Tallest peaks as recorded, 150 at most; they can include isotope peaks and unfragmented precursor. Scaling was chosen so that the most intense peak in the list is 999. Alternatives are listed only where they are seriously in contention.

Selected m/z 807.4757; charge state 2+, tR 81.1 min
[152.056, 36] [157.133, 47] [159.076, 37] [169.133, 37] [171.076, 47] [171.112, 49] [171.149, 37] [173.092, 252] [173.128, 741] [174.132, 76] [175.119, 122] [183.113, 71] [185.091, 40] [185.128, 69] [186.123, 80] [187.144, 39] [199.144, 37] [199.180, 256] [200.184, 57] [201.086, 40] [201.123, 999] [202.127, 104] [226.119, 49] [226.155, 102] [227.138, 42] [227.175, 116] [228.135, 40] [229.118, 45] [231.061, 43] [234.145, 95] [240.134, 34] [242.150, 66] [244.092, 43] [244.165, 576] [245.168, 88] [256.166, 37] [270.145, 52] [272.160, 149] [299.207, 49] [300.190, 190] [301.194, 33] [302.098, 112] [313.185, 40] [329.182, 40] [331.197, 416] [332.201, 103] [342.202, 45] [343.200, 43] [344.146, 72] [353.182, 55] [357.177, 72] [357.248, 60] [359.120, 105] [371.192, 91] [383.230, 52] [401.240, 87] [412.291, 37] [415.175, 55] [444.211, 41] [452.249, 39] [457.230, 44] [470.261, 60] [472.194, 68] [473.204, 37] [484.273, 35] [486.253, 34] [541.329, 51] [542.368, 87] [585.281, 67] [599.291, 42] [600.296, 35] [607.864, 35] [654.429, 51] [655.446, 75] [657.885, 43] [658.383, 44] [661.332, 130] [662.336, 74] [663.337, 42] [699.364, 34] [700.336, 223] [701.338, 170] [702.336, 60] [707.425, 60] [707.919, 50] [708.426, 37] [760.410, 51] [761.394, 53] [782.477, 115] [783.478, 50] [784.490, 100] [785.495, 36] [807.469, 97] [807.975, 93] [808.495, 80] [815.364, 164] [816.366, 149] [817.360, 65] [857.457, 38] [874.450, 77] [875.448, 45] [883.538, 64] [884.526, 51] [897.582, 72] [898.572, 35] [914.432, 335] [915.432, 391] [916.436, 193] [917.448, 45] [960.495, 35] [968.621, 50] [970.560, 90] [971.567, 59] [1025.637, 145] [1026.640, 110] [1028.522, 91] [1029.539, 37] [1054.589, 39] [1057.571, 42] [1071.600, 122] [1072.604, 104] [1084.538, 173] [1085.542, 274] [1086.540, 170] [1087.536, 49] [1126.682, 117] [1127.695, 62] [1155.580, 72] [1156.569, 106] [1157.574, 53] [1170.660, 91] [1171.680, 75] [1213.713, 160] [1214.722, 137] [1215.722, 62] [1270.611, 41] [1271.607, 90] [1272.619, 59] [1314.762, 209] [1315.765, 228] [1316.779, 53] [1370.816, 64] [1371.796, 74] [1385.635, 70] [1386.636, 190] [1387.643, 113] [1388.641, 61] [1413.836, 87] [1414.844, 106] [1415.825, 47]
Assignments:
m/z 244.165: y_2
m/z 357.248: y_3
m/z 542.368: y_5
m/z 655.446: y_6
m/z 784.490: y_7
m/z 897.582: y_8
m/z 968.621: y_9
m/z 1025.637: y_10
m/z 1126.682: y_11
m/z 1213.713: y_12
m/z 1314.762: y_13
m/z 657.885: y_13^2
m/z 1413.836: y_14
m/z 707.425: y_14^2
m/z 201.123: b_2
m/z 300.190: b_3
m/z 401.240: b_4
m/z 1370.816: b_14
m/z 226.155: y_2-18
m/z 227.138: y_2-17
m/z 183.113: b_2-18
m/z 383.230: b_4-18
m/z 470.261: b_5-18
m/z 699.364: b_8-18
m/z 1054.589: b_11-18
m/z 173.128: a_2
m/z 242.150: int(GAL)
m/z 299.207: int(LGK)
m/z 343.200: int(TGAL)
m/z 371.192: int(GALE)
m/z 412.291: int(LGKI)
m/z 174.132: a_2 M+1
m/z 202.127: b_2 M+1
m/z 245.168: y_2 M+1
m/z 301.194: b_3 M+1
m/z 658.383: y_13^2 M+1
m/z 785.495: y_7 M+1
m/z 1026.640: y_10 M+1
m/z 1127.695: y_11 M+1
m/z 1214.722: y_12 M+1
m/z 1215.722: y_12 M+2
m/z 1315.765: y_13 M+1
m/z 1316.779: y_13 M+2
m/z 1414.844: y_14 M+1
Sequence: TVVTSTGALELGKIPK - near certain
Modified residues: none
Chemical formula: C72H128N18O23
Calculated monoisotopic mass: 1612.9400 Da
Intensity explained: 39%
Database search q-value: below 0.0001
Source protein: Dihydrolipoyl dehydrogenase (lpdA, Q5LXD1)
Protein positions: 155-170
Precursor neutral mass: 1612.937 Da
Residues the ladder does not order: T1-V2, G12-K13, P15-K16

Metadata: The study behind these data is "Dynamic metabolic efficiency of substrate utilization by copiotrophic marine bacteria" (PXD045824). Organisms in this study: Alteromonas macleodii and Ruegeria pomeroyi DSS-3. Conditions of this sample: strain: DSS-3; material: cells; medium: glucose + acetate. Protein digestion was performed with trypsin. Run on Orbitrap Fusion.